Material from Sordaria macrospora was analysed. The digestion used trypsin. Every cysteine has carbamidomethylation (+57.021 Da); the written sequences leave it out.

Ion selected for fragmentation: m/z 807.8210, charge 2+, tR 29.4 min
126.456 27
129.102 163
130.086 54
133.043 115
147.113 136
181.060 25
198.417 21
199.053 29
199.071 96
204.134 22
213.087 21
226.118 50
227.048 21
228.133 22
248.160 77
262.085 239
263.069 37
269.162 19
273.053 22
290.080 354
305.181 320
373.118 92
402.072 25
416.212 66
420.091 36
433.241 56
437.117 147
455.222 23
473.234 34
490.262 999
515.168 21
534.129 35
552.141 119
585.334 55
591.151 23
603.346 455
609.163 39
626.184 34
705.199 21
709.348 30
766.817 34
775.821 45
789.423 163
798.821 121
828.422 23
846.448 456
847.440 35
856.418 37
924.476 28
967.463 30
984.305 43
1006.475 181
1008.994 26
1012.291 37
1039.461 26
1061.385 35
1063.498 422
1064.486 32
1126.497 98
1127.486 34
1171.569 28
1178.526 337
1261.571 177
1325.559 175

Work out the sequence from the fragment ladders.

The precursor at m/z 807.8210, charge 2+, has a neutral mass of 1613.627 Da.

Series: y; read from: C-terminus; start: water plus a proton (19.018):
y1 147.113: +128.095 = K
y2 248.160: +101.047 = T
y3 305.181: +57.021 = G
y4 433.241: +128.060 = Q
y5 490.262: +57.021 = G
y6 603.346: +113.084 = L/I
y7 789.423: +186.077 = W
y8 846.448: +57.025 = G
y9 1006.475: +160.027 = C(+57.02)
y10 1063.498: +57.023 = G
y11 1178.526: +115.028 = D
y12 1325.559: +147.033 = M(+15.99)
MH+ exceeds the last y ion by 289.08, corresponding to a gap consistent with C(+57.02) + E

b series | from N-terminus | start H+ (1.007):
b2 290.080: +289.073 = a gap consistent with C(+57.02) + E
b3 437.117: +147.037 = M(+15.99)
b4 552.141: +115.024 = D
b5 609.163: +57.022 = G
b 1012.291: +403.128 = a gap that this step does not resolve

The steps fix [289.073 Da]M[Oxidation]DGCGWLGQGTK, where a mass stands for residues that they leave open. Mass does not tell L from I, so L stands for either.

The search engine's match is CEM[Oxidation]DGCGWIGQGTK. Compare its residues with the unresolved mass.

289.073 = C[Carbamidomethyl]E (calculated 289.073)
Its calculated mass is 1613.627 Da, and the precursor gives 1613.627.

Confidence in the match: 99%
Interpreted peaks:
147.113	y1
248.160	y2
305.181	y3
433.241	y4
490.262	y5
603.346	y6
789.423	y7
846.448	y8
1006.475	y9
1063.498	y10
1178.526	y11
1325.559	y12
290.080	b2
437.117	b3
552.141	b4
609.163	b5
1012.291	b8
129.102	y1-H2O
130.086	y1-NH3
416.212	y4-NH3
473.234	y5-NH3
585.334	y6-H2O
373.118	b3-CH4SO
534.129	b4-H2O
591.151	b5-H2O
705.199	b6-CH4SO
1061.385	b9-CH4SO
133.043	a1
262.085	a2
984.305	a8
775.821	precursor-CH4SO++
798.821	precursor-H2O++
263.069	internal M[Oxidation]D